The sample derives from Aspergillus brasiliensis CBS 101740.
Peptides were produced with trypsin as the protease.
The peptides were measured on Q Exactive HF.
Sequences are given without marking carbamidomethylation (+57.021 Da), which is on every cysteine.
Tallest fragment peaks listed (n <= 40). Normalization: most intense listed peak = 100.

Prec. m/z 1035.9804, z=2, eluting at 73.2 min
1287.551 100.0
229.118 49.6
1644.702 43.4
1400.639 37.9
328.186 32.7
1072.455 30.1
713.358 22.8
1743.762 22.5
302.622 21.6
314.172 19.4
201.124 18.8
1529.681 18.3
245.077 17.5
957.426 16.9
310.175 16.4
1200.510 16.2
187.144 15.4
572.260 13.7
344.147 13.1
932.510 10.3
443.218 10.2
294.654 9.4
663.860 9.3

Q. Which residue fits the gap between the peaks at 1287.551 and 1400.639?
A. Between the peaks lies a gap of 113.088, matching leucine or isoleucine (L/I), for which the residue mass is 113.084.

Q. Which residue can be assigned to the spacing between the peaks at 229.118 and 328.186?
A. The observed gap, 99.068, agrees with the residue mass of valine (V), 99.068.

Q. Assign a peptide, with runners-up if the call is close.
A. EVVVDEISQDEDYEVFR
Match confidence: firm, 99%
Close rivals: none close

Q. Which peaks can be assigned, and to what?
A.
- 201.124: a2
- 229.118: b2
- 245.077: DE internal
- 310.175: b3-H2O
- 314.172: VVD internal
- 328.186: b3
- 344.147: VDE internal
- 713.358: y5
- 957.426: y7
- 1072.455: y8
- 1200.510: y9
- 1287.551: y10
- 1400.639: y11
- 1529.681: y12
- 1644.702: y13
- 1743.762: y14

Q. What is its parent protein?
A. Cofilin (ASPBRDRAFT_24854, A0A1L9UZQ5), residues 44 to 60.